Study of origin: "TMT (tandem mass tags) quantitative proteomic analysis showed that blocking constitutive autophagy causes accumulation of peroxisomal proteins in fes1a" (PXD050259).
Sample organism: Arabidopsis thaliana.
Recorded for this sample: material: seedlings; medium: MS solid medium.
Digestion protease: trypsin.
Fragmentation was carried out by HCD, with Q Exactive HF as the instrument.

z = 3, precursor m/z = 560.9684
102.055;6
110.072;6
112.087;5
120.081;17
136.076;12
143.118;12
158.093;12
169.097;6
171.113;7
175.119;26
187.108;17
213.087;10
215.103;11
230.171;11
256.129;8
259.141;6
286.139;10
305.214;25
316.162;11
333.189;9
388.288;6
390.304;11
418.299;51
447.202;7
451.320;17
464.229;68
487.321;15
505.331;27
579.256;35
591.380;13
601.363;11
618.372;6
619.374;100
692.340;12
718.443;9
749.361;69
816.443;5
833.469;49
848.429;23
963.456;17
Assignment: (tmtpro)-LSNVDVGIDMGTR
Conf.: firm
Chemical formula: C64[13C]7H122N18[15N]2O24S | Monoisotopic mass: 1679.8837 Da | Protein match: ABC transporter F family member 4 (ABCF4, Q9M1H3) | Order not shown by the fragments: G11-T12
Peak assignments: 619.37 b3, 749.36 y7, 464.23 y4, 418.30 b1, 833.47 b5, 579.26 y5, 505.33 b2, 175.12 y1, 305.21 tag ion, 848.43 y8, 963.46 y9, 187.11 internal-VD-CO, 487.32 b2-H2O, 591.38 a3, 143.12 internal-GI-CO, 158.09 y1-NH3, 692.34 y6, 316.16 y3-NH3, 215.10 internal-VD, 390.30 a1, 601.36 b3-H2O, 286.14 internal-GID, 333.19 y3, 718.44 b4, 171.11 internal-GI, 447.20 y4-NH3, 259.14 y2-NH3, 816.44 b5-NH3, 112.09 imm R-NH3